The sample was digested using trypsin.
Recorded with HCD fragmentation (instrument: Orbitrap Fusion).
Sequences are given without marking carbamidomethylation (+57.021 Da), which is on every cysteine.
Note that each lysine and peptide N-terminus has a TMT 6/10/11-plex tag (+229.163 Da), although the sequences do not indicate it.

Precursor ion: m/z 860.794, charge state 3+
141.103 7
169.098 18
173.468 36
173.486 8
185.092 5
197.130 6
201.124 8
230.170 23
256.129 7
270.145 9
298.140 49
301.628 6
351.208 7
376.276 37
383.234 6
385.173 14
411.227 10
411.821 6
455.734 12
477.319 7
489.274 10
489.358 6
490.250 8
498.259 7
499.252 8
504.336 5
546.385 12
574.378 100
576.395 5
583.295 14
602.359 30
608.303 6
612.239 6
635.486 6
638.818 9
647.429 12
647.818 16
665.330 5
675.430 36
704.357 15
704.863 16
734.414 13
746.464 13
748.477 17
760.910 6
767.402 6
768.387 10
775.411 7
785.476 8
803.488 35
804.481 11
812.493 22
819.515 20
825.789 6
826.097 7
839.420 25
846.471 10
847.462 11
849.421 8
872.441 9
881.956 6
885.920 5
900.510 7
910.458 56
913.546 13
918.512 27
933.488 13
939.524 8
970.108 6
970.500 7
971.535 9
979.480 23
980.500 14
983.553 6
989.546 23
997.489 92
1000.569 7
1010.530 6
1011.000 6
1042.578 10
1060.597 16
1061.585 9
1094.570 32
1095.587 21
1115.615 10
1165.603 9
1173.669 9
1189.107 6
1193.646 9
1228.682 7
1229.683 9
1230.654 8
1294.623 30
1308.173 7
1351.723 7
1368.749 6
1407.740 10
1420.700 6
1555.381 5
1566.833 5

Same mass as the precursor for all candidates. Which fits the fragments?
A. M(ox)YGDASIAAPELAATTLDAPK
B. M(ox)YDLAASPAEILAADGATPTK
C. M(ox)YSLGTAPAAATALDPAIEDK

Option: B; peptide: M(ox)YDLAASPAEILAADGATPTK. Series b and y, matched ions: 1 for A, 15 for B and 2 for C.

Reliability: confident
Labelled peaks: 376.276 y1; 477.319 y2; 574.378 y3; 675.430 y4; 746.464 y5; 803.488 y6; 918.512 y7; 989.546 y8; 1060.597 y9; 1173.669 y10; 768.387 b4; 839.420 b5; 910.458 b6; 997.489 b7; 1294.623 b10; 785.476 y6-H2O; 900.510 y7-H2O; 971.535 y8-H2O; 1042.578 y9-H2O; 933.488 b7-CH4SO; 979.480 b7-H2O; 141.103 int. PA-CO; 169.098 int. PA; 185.092 int. SP; 256.129 int. ASP; 270.145 int. ATP; 298.140 int. PAE; 385.173 int. SPAE; 411.227 int. PAEI; 230.170 intact tag